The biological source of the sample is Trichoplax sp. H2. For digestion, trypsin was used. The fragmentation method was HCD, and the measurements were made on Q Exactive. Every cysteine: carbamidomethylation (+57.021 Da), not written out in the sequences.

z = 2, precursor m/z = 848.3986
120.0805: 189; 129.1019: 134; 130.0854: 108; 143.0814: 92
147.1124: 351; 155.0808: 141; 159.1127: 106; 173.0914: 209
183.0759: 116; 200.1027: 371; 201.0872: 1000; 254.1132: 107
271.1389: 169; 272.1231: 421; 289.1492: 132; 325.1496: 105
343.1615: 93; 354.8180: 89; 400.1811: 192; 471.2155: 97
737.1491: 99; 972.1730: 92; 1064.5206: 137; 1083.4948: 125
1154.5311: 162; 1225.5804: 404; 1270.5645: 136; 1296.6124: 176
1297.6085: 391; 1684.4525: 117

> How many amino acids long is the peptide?
Residue count: 15.

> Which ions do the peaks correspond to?
147.1124 is y1 +K | 1083.4948 is y8 | 1154.5311 is y9 +A | 1225.5804 is y10 +A | 1296.6124 is y11 +A | 201.0872 is b2 +AE | 272.1231 is b3 +A | 400.1811 is b4 +Q | 471.2155 is b5 +A | 129.1019 is y1-H2O | 130.0854 is y1-NH3 | 183.0759 is b2-H2O | 254.1132 is b3-H2O | 173.0914 is a2 | 143.0814 is internal AA | 200.1027 is internal AQ | 271.1389 is internal AQA | 343.1615 is internal AAAE

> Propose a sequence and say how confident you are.
AEAQAAAECYEEIIK
Est. probability: 99%

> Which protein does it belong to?
ATP synthase F(1) complex subunit delta, mitochondrial (TRIADDRAFT_64074, B3S2H9, Trichoplax adhaerens), residues 147 to 161.

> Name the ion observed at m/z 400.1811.
Identity of m/z 400.1811: b4 - the first 4 residues (AEAQ), charge 1+.